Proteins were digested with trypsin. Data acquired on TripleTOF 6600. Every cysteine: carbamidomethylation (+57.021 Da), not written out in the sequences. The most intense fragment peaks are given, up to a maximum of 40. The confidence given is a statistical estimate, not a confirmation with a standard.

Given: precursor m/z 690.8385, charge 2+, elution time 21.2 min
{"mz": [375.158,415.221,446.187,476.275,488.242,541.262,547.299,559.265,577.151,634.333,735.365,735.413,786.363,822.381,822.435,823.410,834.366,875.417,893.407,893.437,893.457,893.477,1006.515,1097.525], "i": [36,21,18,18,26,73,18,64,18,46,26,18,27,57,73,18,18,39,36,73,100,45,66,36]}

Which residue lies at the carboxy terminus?
Arginine (R).

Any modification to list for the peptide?
No, nothing to report.

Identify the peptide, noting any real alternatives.
TGSELASTSPFQR, confident, 99%

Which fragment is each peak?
[(375.158, "b4"), (488.242, "b5"), (541.262, "b6-H2O"), (547.299, "y4"), (559.265, "b6"), (634.333, "y5"), (735.365, "y6"), (822.435, "y7"), (834.366, "b9"), (875.417, "y8-H2O"), (893.457, "y8"), (1006.515, "y9")]